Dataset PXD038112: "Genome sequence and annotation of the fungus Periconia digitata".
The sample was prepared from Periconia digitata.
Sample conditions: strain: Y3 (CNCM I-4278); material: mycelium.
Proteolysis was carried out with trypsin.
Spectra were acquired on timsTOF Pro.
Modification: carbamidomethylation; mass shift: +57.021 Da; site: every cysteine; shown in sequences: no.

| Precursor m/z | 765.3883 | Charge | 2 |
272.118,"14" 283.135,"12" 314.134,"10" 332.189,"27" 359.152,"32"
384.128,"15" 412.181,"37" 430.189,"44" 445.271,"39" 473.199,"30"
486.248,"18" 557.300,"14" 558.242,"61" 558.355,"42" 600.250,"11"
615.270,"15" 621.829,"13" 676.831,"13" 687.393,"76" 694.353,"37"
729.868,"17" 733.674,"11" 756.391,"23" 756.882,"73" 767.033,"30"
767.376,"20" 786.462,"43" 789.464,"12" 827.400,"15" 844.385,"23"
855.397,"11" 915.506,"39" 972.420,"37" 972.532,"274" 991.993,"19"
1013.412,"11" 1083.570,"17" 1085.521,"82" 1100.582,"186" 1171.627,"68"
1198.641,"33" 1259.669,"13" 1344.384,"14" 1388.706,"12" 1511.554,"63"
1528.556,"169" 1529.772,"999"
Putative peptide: AAESAQGEVEILNAK
ID confidence: near certain
Mods: none
Formula: C64H108N18O25
Precursor error: -7.4 ppm
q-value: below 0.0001
Protein match: Uncharacterized protein (PDIGIT_LOCUS7175, A0A9W4UFV2)
Observed mass: 1528.762 Da
Labelled peaks: 272.118: b3, 332.189: y3, 359.152: b4, 412.181: b5-18, 430.189: b5, 445.271: y4, 558.242: b6, 558.355: y5, 615.270: b7, 687.393: y6, 694.353: y13^2, 729.868: y14^2, 756.391: parent-18^2, 756.882: parent-17^2, 786.462: y7, 915.506: y8, 972.420: b10, 972.532: y9, 1083.570: y10-17, 1085.521: b11, 1100.582: y10, 1171.627: y11, 1529.772: parent